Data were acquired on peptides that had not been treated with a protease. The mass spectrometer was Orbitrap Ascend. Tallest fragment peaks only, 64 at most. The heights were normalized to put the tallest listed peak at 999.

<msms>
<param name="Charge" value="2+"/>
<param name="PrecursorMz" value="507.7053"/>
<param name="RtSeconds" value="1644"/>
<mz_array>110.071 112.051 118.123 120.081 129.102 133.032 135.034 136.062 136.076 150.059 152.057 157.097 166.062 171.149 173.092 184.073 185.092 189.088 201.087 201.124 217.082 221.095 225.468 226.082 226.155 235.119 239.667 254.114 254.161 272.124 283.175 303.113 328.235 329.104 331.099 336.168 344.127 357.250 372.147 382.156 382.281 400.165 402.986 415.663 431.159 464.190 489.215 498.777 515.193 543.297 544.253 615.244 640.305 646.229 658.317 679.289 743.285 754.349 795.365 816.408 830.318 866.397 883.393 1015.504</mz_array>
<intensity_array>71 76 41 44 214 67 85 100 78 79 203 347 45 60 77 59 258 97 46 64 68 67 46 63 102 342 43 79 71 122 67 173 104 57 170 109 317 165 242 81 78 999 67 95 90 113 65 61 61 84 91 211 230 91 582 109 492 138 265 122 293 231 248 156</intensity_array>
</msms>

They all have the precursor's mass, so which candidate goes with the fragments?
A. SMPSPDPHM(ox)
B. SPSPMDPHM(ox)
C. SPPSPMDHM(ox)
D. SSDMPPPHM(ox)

The answer is B. Matched b and y ions stand at 5 for A, 12 for B, 6 for C and 4 for D.

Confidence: very likely
Fragment annotation: {"y3": 400.17, "y6": 743.29, "a2": 157.10, "PMD internal": 344.13, "y7": 830.32, "b2": 185.09, "y6²⁺": 372.15, "b6": 615.24, "y2": 303.11, "b3": 272.12, "y8²⁺": 464.19, "y3-CH4SO": 336.17, "y6-CH4SO": 679.29, "y7²⁺": 415.66, "y5": 646.23, "SPMD internal": 431.16, "y3-H2O": 382.16, "b3-H2O": 254.11, "Imm-H": 110.07, "y4": 515.19}